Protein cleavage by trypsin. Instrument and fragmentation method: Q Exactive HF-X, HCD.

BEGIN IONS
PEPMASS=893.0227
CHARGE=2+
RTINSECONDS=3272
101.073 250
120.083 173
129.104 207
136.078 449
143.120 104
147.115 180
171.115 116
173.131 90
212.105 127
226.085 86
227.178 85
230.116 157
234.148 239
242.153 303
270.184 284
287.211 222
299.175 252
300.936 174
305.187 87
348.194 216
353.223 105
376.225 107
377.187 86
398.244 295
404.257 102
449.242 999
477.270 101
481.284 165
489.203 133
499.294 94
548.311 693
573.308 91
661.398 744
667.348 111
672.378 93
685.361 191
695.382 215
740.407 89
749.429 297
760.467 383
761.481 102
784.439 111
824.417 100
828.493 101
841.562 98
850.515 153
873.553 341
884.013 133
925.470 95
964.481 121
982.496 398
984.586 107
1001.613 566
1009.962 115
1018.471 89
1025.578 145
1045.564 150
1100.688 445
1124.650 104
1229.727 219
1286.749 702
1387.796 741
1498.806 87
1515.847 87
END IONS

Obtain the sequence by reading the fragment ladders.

The precursor at m/z 893.0227 with charge 2+ has a neutral mass of 1784.031 Da.

y series, read from the C-terminus, beginning at water plus a proton (19.018):
y1 147.115: +128.097 = K
y2 234.148: +87.033 = S
y3 348.194: +114.046 = N
y4 449.242: +101.048 = T
y5 548.311: +99.069 = V
y6 661.398: +113.087 = L/I
y7 760.467: +99.069 = V
y8 873.553: +113.086 = L/I
y9 1001.613: +128.060 = Q
y10 1100.688: +99.075 = V
y11 1229.727: +129.039 = E
y12 1286.749: +57.022 = G
y13 1387.796: +101.047 = T
y14 1515.847: +128.051 = Q
From: last y ion; to: whole peptide (MH+); difference: 269.19 = a gap that could be L/I + R

Stepping through the b ions from the N-terminus, beginning from a proton (1.007):
b? 270.184: +269.177 = a gap that could be L/I + R
b? 398.244: +128.060 = Q
b? 499.294: +101.050 = T
b? 685.361: +186.067 = a gap that could be W, or A + D, or E + G
b? 1025.578: +340.217 = a gap of unknown composition
b? 1124.650: +99.072 = V

Partial sequence: {269.177}QTGEVQLVLVTNSK. L stands for leucine or isoleucine, which have the same mass.

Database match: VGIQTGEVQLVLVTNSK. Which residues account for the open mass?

Gap 269.177 -> VGI (269.174)
Total: 1784.004 Da calculated, 1784.031 Da from the precursor.

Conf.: near certain, 99%
Fragment annotation: 101.07 imm(Q), 129.10 a2+, 143.12 internal GI-CO, 147.12 y1+, 171.12 internal GI, 212.11 internal QT-H2O, 230.12 internal QT, 234.15 y2+, 242.15 internal IQ, 270.18 b3+, 299.18 internal GIQ, 348.19 y3+, 398.24 b4+, 449.24 y4+, 481.28 b5-H2O+, 499.29 b5+, 548.31 y5+, 661.40 y6+, 667.35 b7-H2O+, 685.36 b7+, 749.43 y14-H2O++, 760.47 y7+, 873.55 y8+, 884.01 precursor-H2O++, 984.59 y9-NH3+, 1001.61 y9+, 1025.58 b10+, 1100.69 y10+, 1124.65 b11+, 1229.73 y11+, 1286.75 y12+, 1387.80 y13+, 1515.85 y14+